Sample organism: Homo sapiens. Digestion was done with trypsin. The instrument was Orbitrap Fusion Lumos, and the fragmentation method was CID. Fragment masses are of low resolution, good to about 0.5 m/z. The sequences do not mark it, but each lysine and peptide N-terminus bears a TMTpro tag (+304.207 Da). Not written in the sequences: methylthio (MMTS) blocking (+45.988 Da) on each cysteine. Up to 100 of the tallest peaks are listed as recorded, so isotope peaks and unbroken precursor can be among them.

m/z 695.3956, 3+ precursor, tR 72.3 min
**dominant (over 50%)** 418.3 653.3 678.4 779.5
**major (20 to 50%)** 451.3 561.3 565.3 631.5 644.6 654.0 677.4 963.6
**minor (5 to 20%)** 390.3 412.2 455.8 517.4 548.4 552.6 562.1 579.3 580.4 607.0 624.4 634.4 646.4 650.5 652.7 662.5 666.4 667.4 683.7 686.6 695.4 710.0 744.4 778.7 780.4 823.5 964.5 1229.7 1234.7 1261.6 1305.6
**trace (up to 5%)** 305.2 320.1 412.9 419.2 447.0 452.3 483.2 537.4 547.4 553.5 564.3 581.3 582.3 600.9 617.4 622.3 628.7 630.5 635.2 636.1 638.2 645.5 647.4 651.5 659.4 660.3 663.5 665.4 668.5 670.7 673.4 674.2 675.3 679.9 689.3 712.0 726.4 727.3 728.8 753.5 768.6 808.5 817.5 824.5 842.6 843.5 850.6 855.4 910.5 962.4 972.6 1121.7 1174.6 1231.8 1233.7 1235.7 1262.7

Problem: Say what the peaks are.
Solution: 390.3: b4 2+; 412.2: y4 2+; 451.3: y1; 455.8: y5 2+; 552.6: y7-H2O 2+; 561.3: y7 2+; 579.3: y2; 631.5: b9 2+; 644.6: y9-H2O 2+; 653.3: y9 2+; 666.4: b3; 710.0: y10 2+; 726.4: y3; 779.5: b4; 780.4: b4 13C; 823.5: y4; 824.5: y4 13C; 910.5: y5; 963.6: b6; 964.5: b6 13C; 1121.7: y7; 1174.6: b8; 1261.6: b9; 1262.7: b9 13C

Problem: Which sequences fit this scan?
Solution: M[+15.9949]TLIPSPNSPFQK (confidence 99%)

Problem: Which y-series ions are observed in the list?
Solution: y1, y2, y3, y4, y5, y7, y9 and y10.

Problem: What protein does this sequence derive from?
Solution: Tetratricopeptide repeat protein 28 (TTC28, Q96AY4), residues 2112 to 2124.

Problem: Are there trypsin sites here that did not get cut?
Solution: No site was missed.

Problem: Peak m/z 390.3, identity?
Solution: At m/z 390.3 the ion is b4 2+, which denotes the first 4 residues (MTLI), charge 2+.